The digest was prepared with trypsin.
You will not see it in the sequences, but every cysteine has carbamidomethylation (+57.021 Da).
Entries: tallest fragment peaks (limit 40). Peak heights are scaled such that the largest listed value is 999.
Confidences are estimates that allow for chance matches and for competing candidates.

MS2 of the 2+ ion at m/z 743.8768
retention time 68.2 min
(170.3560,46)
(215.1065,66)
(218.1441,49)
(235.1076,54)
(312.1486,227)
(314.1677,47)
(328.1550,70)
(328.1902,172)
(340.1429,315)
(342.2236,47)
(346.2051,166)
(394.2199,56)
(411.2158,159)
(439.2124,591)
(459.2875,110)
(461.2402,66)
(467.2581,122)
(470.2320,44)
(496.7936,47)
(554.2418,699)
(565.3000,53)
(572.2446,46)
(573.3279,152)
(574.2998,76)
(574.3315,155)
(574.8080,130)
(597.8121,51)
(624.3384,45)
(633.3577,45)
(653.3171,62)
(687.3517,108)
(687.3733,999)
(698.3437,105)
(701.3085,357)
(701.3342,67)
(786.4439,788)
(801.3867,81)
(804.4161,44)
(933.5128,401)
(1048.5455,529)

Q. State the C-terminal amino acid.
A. Residue: lysine (K).

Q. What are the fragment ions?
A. 218.1441 is y2, 346.2051 is y3, 459.2875 is y4, 573.3279 is y5, 687.3733 is y6, 786.4439 is y7, 933.5128 is y8, 467.2581 is y8++, 1048.5455 is y9, 439.2124 is b4, 554.2418 is b5, 701.3085 is b6, 470.2320 is int. NNIQ

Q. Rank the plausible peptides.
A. (pyro)-QDVIDFVNNIQAK, 0.98

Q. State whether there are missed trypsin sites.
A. Count: 0.

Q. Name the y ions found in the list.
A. y2, y3, y4, y5, y6, y7, y8 and y9.

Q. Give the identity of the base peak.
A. m/z 687.3733 is labelled y6, which refers to the last 6 residues (NNIQAK), charge 1+.